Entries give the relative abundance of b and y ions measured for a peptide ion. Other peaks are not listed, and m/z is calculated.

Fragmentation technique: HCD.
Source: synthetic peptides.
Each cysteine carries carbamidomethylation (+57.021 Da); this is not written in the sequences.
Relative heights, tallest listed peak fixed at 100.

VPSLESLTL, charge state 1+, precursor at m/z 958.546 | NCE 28
pk 197.128 15 b2
pk 233.150 9 y2
pk 284.160 20 b3
pk 346.234 2 y3
pk 397.245 28 b4
pk 433.266 2 y4
pk 526.287 100 b5
pk 562.308 5 y5
pk 613.319 63 b6
pk 675.392 5 y6
pk 726.403 76 b7
pk 827.451 41 b8
pk 859.477 28 y8

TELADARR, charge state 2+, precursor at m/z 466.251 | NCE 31
pk 175.119 34 y1
pk 231.098 79 b2
pk 351.206 100 y6 2+
pk 402.257 35 y3
pk 415.728 17 y7 2+
pk 588.321 18 y5
pk 701.405 17 y6

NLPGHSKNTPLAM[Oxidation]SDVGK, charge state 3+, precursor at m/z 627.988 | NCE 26
pk 204.134 2 y2
pk 228.134 20 b2
pk 303.203 7 y3
pk 467.239 13 y9 2+
pk 475.246 4 b9 2+
pk 682.348 2 y13 2+
pk 723.334 7 y7
pk 750.877 4 y14 2+
pk 779.388 4 y15 2+
pk 790.380 7 b15 2+
pk 827.914 100 y16 2+
pk 933.471 11 y9
pk 949.485 4 b9

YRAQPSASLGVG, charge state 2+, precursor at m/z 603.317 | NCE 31
pk 175.108 20 y2
pk 232.129 9 y3
pk 320.172 2 b2
pk 345.213 3 y4
pk 352.180 2 b6 2+
pk 387.698 3 b7 2+
pk 391.209 1 b3
pk 431.214 15 b8 2+
pk 432.245 1 y5
pk 487.756 6 b9 2+
pk 503.282 2 y6
pk 516.267 38 b10 2+
pk 519.267 26 b4
pk 565.801 6 b11 2+
pk 616.320 2 b5
pk 687.367 5 y8
pk 703.352 5 b6
pk 774.389 13 b7
pk 861.421 26 b8
pk 974.505 26 b9
pk 1031.527 100 b10

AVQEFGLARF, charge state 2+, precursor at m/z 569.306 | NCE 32
pk 166.086 2 y1
pk 171.113 28 b2
pk 299.171 21 b3
pk 322.187 9 y2
pk 355.703 8 y6 2+
pk 393.224 31 y3
pk 428.214 10 b4
pk 484.253 3 y8 2+
pk 506.309 13 y4
pk 563.330 89 y5
pk 710.398 100 y6
pk 839.441 88 y7
pk 967.500 73 y8
pk 972.526 2 b9

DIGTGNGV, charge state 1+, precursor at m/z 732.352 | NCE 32
pk 118.086 4 y1
pk 175.108 29 y2
pk 229.118 100 b2
pk 286.140 94 b3
pk 289.151 50 y3
pk 346.172 11 y4
pk 387.187 41 b4
pk 444.209 19 b5
pk 447.220 31 y5
pk 504.241 53 y6
pk 558.252 21 b6
pk 615.273 30 b7

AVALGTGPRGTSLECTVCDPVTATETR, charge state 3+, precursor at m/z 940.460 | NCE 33
pk 171.113 17 b2
pk 175.119 9 y1
pk 242.150 29 b3
pk 276.167 14 y2
pk 355.234 3 b4
pk 405.209 2 y3
pk 412.255 5 b5
pk 437.735 4 y8 2+
pk 506.257 7 y4
pk 570.325 2 b7
pk 577.294 9 y5
pk 655.857 2 b14 2+
pk 678.342 21 y6
pk 777.410 6 y7
pk 823.478 1 b9
pk 874.463 100 y8
pk 880.500 1 b10
pk 981.548 3 b11
pk 989.490 17 y9
pk 1068.580 2 b12
pk 1149.521 31 y10
pk 1154.039 1 y21 2+
pk 1181.664 6 b13
pk 1233.073 6 y23 2+
pk 1248.589 8 y11
pk 1289.615 2 y24 2+
pk 1310.706 12 b14
pk 1325.134 2 y25 2+
pk 1349.637 4 y12
pk 1470.737 2 b15
pk 1509.667 2 y13
pk 1571.785 2 b16
pk 1670.853 2 b17
pk 1945.911 2 b19

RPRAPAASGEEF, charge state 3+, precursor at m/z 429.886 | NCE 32
pk 166.086 60 y1
pk 254.161 1 b2
pk 325.198 2 b6 2+
pk 360.717 4 b7 2+
pk 404.233 8 b8 2+
pk 410.262 1 b3
pk 432.744 30 b9 2+
pk 481.299 1 b4
pk 497.265 100 b10 2+
pk 561.786 51 b11 2+
pk 864.480 2 b9
pk 993.522 2 b10

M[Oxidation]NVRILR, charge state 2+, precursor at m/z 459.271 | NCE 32
pk 175.119 100 y1
pk 259.131 3 b4 2+
pk 262.086 10 b2
pk 279.198 3 y4 2+
pk 288.203 18 y2
pk 315.673 4 b5 2+
pk 328.732 15 y5 2+
pk 361.154 7 b3
pk 372.215 1 b6 2+
pk 385.753 20 y6 2+
pk 401.287 35 y3
pk 517.255 6 b4
pk 557.388 2 y4
pk 630.339 8 b5
pk 656.457 3 y5
pk 743.423 18 b6

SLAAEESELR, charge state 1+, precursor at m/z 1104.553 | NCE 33
pk 175.119 93 y1
pk 272.160 27 b3
pk 288.203 100 y2
pk 343.198 25 b4
pk 472.240 19 b5
pk 504.278 98 y4
pk 601.283 18 b6
pk 633.320 64 y5
pk 688.315 13 b7
pk 762.363 14 y6
pk 904.437 17 y8

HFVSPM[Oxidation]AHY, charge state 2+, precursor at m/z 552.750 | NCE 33
pk 182.081 30 y1
pk 284.648 2 b5 2+
pk 285.135 100 b2
pk 319.140 54 y2
pk 358.165 6 b6 2+
pk 384.203 15 b3
pk 390.177 15 y3
pk 462.213 8 b8 2+
pk 471.235 18 b4
pk 537.213 3 y4
pk 634.265 31 y5
pk 715.323 7 b6
pk 721.297 22 y6
pk 786.360 20 b7
pk 820.366 29 y7
pk 967.434 16 y8

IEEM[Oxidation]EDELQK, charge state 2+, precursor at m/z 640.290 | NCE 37
pk 147.113 100 y1
pk 243.134 80 b2
pk 275.171 24 y2
pk 388.255 23 y3
pk 517.298 20 y4
pk 632.325 29 y5
pk 761.368 34 y6
pk 1037.446 18 y8
pk 1166.488 17 y9